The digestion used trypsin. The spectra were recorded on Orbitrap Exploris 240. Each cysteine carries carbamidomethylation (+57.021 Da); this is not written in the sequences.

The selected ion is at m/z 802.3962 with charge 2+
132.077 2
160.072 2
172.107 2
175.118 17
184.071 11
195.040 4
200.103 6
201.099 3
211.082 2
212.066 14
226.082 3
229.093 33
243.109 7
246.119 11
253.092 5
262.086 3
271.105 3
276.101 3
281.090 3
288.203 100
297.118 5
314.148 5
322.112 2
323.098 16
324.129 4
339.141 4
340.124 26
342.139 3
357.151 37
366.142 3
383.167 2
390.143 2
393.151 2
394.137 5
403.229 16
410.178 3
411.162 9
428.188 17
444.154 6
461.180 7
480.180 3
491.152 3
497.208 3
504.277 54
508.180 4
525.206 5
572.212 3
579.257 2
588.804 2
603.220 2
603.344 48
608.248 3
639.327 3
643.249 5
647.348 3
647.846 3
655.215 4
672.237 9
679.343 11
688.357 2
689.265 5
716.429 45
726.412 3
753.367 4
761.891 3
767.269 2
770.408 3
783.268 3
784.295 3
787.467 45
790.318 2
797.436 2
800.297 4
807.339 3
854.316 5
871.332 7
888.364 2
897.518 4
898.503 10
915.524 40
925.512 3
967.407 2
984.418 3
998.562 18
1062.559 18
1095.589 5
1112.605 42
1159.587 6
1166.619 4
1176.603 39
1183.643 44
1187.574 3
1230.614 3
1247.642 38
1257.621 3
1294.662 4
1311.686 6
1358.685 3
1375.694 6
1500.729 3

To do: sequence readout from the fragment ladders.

A neutral mass of 1602.778 Da follows from the precursor at m/z 802.3962 with charge 2+.

The y ions, taken from the C-terminus, build up from water plus a proton (19.018):
y1 175.118: +156.100 = R
y2 288.203: +113.085 = L/I
y3 403.229: +115.026 = D
y4 504.277: +101.048 = T
y5 603.344: +99.067 = V
y6 716.429: +113.085 = L/I
y7 787.467: +71.038 = A
y8 915.524: +128.057 = Q
y9 1062.559: +147.035 = M(+15.99)
y10 1176.603: +114.044 = N
y11 1247.642: +71.039 = A
y12 1375.694: +128.052 = Q
From the last y ion up to MH+: 228.09 = perhaps D + L/I, or E + V, or M + P, or N + N (order unknown)

b ladder as read from the N-terminus, with a proton (1.007) as the base:
b2 229.093: +228.086 = perhaps M + P, or N + N (order unknown)
b3 357.151: +128.058 = Q
b4 428.188: +71.037 = A
b6 689.265: +261.077 = perhaps C(+57.02) + T, or M(+15.99) + N (order unknown)
b8 888.364: +199.099 = perhaps A + Q (order unknown)

Putting the steps together: <gap 228.086>QANM[Oxidation]QALVTDLR. This is not a full sequence. L = Leu or Ile.

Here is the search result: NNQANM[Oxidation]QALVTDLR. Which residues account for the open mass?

The gap of 228.086 is NN, calculated 228.086.
The peptide's calculated mass is 1602.778 Da.

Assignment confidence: 0.99
Ion assignments:
* 172.11 = int(QA-CO)
* 175.12 = y1
* 200.10 = int(QA)
* 201.10 = a2
* 211.08 = b2-H2O
* 212.07 = b2-NH3
* 229.09 = b2
* 243.11 = int(NQ)
* 262.09 = int(NM[Oxidation])
* 276.10 = int(M[Oxidation]Q)
* 288.20 = y2
* 314.15 = int(NQA)
* 339.14 = b3-H2O
* 340.12 = b3-NH3
* 357.15 = b3
* 390.14 = int(NM[Oxidation]Q)
* 403.23 = y3
* 410.18 = b4-H2O
* 411.16 = b4-NH3
* 428.19 = b4
* 461.18 = int(QANM[Oxidation])
* 504.28 = y4
* 525.21 = b5-NH3
* 588.80 = y10++
* 603.34 = y5
* 672.24 = b6-NH3
* 679.34 = y12-H2O++
* 688.36 = y12++
* 689.27 = b6
* 716.43 = y6
* 787.47 = y7
* 800.30 = b7-NH3
* 871.33 = b8-NH3
* 888.36 = b8
* 897.52 = y8-H2O
* 898.50 = y8-NH3
* 915.52 = y8
* 984.42 = b9-NH3
* 998.56 = y9-CH4SO
* 1062.56 = y9
* 1112.61 = y10-CH4SO
* 1176.60 = y10
* 1183.64 = y11-CH4SO
* 1230.61 = y11-NH3
* 1247.64 = y11
* 1375.69 = y12